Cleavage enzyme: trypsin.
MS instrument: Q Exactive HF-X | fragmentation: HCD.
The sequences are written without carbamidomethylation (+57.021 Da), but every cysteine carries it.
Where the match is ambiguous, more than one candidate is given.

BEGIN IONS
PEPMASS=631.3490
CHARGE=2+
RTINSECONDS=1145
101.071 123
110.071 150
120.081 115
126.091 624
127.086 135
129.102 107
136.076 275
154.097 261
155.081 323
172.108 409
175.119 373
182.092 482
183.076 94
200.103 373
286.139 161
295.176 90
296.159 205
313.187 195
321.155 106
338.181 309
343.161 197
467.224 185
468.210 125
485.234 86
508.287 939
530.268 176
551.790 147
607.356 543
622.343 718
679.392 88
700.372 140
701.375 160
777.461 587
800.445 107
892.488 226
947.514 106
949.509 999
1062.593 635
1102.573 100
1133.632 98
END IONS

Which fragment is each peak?
175.12	y1 +R
338.18	y2 +Y
508.29	y4 +GI
607.36	y5 +V
777.46	y6 +K[Acetyl]
892.49	y7 +D
949.51	y8 +G
1062.59	y9 +L
1133.63	y10 +A
200.10	b2 +QA
313.19	b3 +L
485.23	b5 +GD
321.16	y2-NH3
182.09	b2-H2O
183.08	b2-NH3
295.18	b3-H2O
296.16	b3-NH3
467.22	b5-H2O
468.21	b5-NH3
101.07	a1
172.11	a2
622.34	prec-H2O^2+
286.14	int. DK[Acetyl]
343.16	int. GDK[Acetyl]
126.09	K(ac)-NH3 immonium
136.08	Y immonium

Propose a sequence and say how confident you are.
* QALGDK[Acetyl]VGIYR (99%)

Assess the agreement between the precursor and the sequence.
The m/z calculates to 631.3486, so the error is +0.6 ppm.

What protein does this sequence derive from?
Imidazoleglycerol-phosphate dehydratase (hisB, P16247), residues 81 to 91.

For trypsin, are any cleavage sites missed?
None were missed.

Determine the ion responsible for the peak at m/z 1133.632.
Ion y10 is the peak at m/z 1133.632: the last 10 residues (ALGDKVGIYR), charge 1+.